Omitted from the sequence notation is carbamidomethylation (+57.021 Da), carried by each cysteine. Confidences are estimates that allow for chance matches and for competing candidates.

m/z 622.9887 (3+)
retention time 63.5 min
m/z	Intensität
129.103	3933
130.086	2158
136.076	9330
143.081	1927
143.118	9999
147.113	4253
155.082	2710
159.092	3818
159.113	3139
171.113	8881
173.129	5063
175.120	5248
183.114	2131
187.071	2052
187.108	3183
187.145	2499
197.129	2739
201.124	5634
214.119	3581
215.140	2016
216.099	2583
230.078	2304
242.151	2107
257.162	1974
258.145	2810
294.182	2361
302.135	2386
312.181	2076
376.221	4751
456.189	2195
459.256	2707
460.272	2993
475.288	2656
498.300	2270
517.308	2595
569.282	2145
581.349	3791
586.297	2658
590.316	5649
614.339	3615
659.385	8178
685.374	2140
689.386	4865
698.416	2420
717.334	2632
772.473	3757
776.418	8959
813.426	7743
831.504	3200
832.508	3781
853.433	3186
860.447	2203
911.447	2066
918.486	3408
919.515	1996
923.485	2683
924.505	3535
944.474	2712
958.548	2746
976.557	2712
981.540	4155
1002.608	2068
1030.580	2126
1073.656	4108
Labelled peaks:
y1 +K	147.11
y3 +TQ	376.22
y4 +V	475.29
y5 +D	590.32
y6 +V	689.39
y7 +S	776.42
y8 +F	923.49
b2 +SI	201.12
b5 +FHT	586.30
b7 +LN	813.43
b8 +M	944.47
y1-18	129.10
y1-17	130.09
y2-18	257.16
y2-17	258.15
b2-18	183.11
a2	173.13
internal SVD	302.14
Top hit: SIFHTLNMFSVDVTQK (99%)
Error: +5.2 ppm | Share of listed intensity explained: 32% | Precursor neutral mass: 1865.944 Da

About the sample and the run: Enzyme: trypsin. MS2 fragmentation method: HCD.